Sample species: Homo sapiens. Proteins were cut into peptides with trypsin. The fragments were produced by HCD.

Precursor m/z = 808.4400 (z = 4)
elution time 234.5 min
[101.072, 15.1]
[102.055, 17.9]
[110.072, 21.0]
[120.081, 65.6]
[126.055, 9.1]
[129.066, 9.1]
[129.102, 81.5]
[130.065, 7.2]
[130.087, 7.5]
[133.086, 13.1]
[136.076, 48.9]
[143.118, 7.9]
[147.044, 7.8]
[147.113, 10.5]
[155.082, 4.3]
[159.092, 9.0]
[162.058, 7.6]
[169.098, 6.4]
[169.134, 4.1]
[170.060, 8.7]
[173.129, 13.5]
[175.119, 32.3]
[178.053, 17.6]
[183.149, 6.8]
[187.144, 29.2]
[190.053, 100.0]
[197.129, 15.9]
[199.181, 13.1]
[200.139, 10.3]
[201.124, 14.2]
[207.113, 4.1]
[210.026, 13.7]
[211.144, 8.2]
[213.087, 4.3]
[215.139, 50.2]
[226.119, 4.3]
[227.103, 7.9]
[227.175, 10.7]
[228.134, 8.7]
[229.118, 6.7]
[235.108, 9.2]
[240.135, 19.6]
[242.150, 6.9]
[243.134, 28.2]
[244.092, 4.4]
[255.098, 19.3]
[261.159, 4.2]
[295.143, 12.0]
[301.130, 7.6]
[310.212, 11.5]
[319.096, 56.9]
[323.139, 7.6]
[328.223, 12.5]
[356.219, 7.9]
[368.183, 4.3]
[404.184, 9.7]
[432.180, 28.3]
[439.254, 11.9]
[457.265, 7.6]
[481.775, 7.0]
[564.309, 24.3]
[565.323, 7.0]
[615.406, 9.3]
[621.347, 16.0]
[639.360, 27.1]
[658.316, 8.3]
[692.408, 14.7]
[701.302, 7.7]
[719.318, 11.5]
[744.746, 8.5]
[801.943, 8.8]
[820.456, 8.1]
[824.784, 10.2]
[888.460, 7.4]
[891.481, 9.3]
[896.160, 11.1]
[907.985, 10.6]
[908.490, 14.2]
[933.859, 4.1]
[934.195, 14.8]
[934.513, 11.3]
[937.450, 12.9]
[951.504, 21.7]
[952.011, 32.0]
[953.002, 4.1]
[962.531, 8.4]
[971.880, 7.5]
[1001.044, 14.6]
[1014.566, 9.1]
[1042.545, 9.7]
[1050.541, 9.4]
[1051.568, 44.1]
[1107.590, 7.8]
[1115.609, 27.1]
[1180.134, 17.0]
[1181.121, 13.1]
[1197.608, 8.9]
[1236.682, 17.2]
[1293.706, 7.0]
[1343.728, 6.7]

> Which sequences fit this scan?
(+42.01)-M(+15.99)ELITILEKTVSPDRLELEAAQKFLER [very strong]

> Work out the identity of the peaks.
b1 at 190.053, imm. F at 120.081, b2 at 319.096, y18^2 at 1051.568, y1 at 175.119, y16^2 13C at 952.011, b3 at 432.180, y19^2 at 1115.609, y4 at 564.309, y16^2 at 951.504, b2-64 at 255.098, imm. E at 102.055, y21^2 at 1236.682, y20^2 at 1180.134, imm. Q at 101.072, y5 at 692.408, y17^2 at 1001.044, y15^2 13C at 908.490, internal LIT at 328.223, internal LIT-18 at 310.212, y23^3 at 896.160, y15^2 at 907.985, y21^3 at 824.784, y18-18^2 at 1042.545, a3 at 404.184, y26^3 at 1014.566, b21-17^2 at 1197.608, y13^2 at 801.943, y8 at 962.531, y6 at 820.456, internal ELI at 356.219, a1 at 162.058, internal ELIT at 457.265, y8^2 at 481.775, y23^2 at 1343.728, b3-64 at 368.183, y24^3 at 933.859

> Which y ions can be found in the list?
y1, y4, y5, y6, y8, y13, y15, y16, y17, y18, y19, y20, y21, y23, y24 and y26.